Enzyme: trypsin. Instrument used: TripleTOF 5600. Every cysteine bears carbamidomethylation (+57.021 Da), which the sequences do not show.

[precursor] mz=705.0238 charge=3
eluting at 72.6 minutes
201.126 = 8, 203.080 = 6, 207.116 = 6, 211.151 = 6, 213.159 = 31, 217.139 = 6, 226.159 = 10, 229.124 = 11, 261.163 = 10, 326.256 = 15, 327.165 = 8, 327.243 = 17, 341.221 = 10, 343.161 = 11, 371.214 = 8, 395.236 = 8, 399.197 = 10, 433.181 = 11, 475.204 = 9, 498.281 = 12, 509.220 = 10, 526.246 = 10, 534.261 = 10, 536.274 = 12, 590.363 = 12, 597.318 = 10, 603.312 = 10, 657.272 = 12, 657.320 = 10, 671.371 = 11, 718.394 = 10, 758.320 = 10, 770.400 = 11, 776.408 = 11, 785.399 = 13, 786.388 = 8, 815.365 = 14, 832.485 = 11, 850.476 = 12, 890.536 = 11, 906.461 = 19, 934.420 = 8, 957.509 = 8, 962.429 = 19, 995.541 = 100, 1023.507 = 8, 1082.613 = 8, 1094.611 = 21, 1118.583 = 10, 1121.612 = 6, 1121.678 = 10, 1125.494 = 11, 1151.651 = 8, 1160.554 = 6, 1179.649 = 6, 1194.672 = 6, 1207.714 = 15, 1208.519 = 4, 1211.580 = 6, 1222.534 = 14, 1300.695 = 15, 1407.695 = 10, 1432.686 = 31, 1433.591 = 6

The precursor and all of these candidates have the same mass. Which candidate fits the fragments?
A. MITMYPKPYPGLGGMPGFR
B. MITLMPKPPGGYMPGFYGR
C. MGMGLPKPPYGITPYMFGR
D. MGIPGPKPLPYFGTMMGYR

Candidate D.

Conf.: high
What each peak is: [(526.246, "y4"), (657.272, "y5"), (758.320, "y6"), (815.365, "y7"), (962.429, "y8"), (1125.494, "y9"), (1222.534, "y10"), (1432.686, "y12"), (906.461, "y16^2+"), (1151.651, "b11"), (509.220, "y4-NH3"), (785.399, "b15-H2O^2+")]